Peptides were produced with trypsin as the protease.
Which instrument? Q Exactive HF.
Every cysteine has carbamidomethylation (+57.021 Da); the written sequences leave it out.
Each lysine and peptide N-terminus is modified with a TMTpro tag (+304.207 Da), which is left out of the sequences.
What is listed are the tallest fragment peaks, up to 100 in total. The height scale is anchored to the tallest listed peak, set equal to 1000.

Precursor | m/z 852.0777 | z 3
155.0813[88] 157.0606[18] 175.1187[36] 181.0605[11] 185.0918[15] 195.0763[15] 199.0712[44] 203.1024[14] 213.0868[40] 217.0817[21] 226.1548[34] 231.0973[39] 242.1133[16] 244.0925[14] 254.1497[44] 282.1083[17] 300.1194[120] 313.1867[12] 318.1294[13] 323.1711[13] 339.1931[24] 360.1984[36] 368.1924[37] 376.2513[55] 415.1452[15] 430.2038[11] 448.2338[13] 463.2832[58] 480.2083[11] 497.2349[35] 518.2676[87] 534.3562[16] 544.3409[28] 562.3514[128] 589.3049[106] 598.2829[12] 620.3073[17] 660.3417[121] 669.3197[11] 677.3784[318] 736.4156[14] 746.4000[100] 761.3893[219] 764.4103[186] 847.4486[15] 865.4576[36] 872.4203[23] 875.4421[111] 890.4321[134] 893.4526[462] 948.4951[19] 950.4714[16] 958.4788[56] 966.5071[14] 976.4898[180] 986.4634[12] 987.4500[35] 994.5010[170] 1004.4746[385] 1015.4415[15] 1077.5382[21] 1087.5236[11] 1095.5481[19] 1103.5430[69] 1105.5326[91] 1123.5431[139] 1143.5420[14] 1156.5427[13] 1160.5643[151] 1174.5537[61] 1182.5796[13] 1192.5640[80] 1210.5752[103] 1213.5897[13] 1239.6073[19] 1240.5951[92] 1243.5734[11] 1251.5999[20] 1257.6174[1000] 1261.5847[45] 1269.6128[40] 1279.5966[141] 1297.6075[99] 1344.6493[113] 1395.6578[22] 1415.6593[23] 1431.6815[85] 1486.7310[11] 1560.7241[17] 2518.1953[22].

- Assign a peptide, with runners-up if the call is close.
  ASVDSETESSPGVNETAAASGQR
Match confidence: almost certain, 99%

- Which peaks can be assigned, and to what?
  y1	175.1187
y3	360.1984
y5	518.2676
y6	589.3049
y7	660.3417
y8	761.3893
y9	890.4321
y10	1004.4746
y11	1103.5430
y12	1160.5643
y13	1257.6174
y14	1344.6493
y15	1431.6815
y16	1560.7241
b1	376.2513
b2	463.2832
b3	562.3514
b4	677.3784
b5	764.4103
b6	893.4526
b7	994.5010
b8	1123.5431
b9	1210.5752
b10	1297.6075
y4-NH3	430.2038
y9-H2O	872.4203
y10-H2O	986.4634
y10-NH3	987.4500
y12-NH3	1143.5420
y13-H2O	1239.6073
y13-NH3	1240.5951
y13-H2O^2	620.3073
b3-H2O	544.3409
b5-H2O	746.4000
b6-H2O	875.4421
b7-H2O	976.4898
b8-H2O	1105.5326
b9-H2O	1192.5640
b10-H2O	1279.5966
a3	534.3562
a5	736.4156
a6	865.4576
a7	966.5071
a8	1095.5481
a9	1182.5796
a10	1269.6128
PG internal	155.0813
SP internal	185.0918
SE-H2O internal	199.0712
ET-CO internal	203.1024
ET-H2O internal	213.0868
SE internal	217.0817
ET internal	231.0973
SPG internal	242.1133
NE internal	244.0925
PGV internal	254.1497
SET-H2O internal	300.1194
SET internal	318.1294
PGVN internal	368.1924
PGVNE internal	497.2349
PGVNET internal	598.2829